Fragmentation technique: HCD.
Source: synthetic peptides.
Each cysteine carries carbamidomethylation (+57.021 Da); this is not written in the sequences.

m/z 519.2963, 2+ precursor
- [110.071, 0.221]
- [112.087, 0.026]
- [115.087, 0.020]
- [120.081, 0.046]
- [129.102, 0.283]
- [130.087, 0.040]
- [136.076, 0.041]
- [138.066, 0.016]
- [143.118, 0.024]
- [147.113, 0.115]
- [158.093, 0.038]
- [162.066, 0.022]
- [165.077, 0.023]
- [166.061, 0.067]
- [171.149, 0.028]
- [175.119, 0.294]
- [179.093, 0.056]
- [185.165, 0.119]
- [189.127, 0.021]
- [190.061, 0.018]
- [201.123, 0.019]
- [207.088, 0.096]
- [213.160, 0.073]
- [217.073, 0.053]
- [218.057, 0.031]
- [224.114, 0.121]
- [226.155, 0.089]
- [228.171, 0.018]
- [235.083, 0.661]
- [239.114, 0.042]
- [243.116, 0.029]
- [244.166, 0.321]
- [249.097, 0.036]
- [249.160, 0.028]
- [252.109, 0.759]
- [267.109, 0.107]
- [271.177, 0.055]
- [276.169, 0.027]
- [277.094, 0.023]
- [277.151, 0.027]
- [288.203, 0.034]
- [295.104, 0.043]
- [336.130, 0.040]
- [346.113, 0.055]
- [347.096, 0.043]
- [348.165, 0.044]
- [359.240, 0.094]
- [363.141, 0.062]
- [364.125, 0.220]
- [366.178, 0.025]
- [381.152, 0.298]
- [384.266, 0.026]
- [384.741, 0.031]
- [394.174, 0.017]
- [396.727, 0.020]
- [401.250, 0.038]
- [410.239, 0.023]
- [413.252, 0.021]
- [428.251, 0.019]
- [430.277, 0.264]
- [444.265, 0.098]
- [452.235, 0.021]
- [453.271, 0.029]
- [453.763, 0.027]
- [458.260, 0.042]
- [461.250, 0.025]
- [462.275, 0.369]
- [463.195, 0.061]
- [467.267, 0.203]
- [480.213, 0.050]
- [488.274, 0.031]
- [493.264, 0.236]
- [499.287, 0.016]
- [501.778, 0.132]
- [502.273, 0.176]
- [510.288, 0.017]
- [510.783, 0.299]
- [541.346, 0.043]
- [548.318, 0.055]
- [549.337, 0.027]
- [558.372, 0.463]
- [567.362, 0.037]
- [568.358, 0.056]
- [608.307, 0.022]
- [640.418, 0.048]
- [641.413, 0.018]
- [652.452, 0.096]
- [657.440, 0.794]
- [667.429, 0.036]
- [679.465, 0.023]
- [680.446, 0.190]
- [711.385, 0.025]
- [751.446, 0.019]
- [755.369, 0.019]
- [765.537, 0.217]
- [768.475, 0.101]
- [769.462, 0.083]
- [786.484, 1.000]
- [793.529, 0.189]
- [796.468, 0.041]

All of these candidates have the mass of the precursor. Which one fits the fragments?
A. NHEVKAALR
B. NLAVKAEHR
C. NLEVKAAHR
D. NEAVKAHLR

The answer is NHEVKAALR, option A.

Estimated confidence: 0.99
Peak assignments: [(175.119, "y1+"), (288.203, "y2+"), (359.240, "y3+"), (430.277, "y4+"), (558.372, "y5+"), (657.440, "y6+"), (786.484, "y7+"), (462.275, "y8++"), (252.109, "b2+"), (381.152, "b3+"), (158.093, "y1-NH3+"), (271.177, "y2-NH3+"), (413.252, "y4-NH3+"), (541.346, "y5-NH3+"), (640.418, "y6-NH3+"), (768.475, "y7-H2O+"), (769.462, "y7-NH3+"), (384.741, "y7-H2O++"), (453.271, "y8-H2O++"), (453.763, "y8-NH3++"), (235.083, "b2-NH3+"), (363.141, "b3-H2O+"), (364.125, "b3-NH3+"), (463.195, "b4-NH3+"), (224.114, "a2+"), (510.288, "p-H2O++"), (510.783, "p-NH3++"), (228.171, "internal-VK"), (239.114, "internal-HE-CO"), (249.097, "internal-HE-H2O"), (267.109, "internal-HE"), (348.165, "internal-HEV-H2O"), (366.178, "internal-HEV"), (428.251, "internal-EVKA"), (110.071, "imm. H"), (112.087, "imm. R-NH3")]